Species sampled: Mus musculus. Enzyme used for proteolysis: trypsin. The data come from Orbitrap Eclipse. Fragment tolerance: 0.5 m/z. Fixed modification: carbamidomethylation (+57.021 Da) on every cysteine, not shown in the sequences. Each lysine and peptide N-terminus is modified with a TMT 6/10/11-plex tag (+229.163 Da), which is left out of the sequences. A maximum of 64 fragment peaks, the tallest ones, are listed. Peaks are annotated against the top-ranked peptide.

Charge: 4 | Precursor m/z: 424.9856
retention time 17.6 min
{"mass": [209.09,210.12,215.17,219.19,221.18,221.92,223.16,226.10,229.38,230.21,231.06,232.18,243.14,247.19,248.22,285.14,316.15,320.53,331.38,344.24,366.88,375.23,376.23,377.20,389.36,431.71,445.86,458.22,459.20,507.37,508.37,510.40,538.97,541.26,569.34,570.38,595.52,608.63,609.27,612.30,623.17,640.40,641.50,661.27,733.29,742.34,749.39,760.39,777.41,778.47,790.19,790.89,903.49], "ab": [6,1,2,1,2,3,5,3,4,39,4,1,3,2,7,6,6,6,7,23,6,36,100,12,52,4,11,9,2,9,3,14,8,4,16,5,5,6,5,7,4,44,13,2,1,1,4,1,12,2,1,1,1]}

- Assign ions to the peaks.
  376.23	y1 +K
507.37	y2 +M
344.24	b1 +N
569.34	b3 +PQ
640.40	b4 +A
777.41	b5 +H
389.36	b5^2
445.86	b6^2 +I
510.40	b7^2 +E
538.97	b8^2 +G
316.15	a1
541.26	a3
377.20	y1 13C
508.37	y2 13C
570.38	b3 13C
641.50	b4 13C
778.47	b5 13C

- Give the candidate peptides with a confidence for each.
  1. NPQAHIEGNMK 0.99

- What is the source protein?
  GDP-mannose 4,6 dehydratase (Gmds, Q8K0C9), residues 71 to 81.

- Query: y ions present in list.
  y1 and y2.

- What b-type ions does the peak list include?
  b1, b3, b4, b5, b6, b7 and b8.

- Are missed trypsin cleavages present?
  The peptide contains none.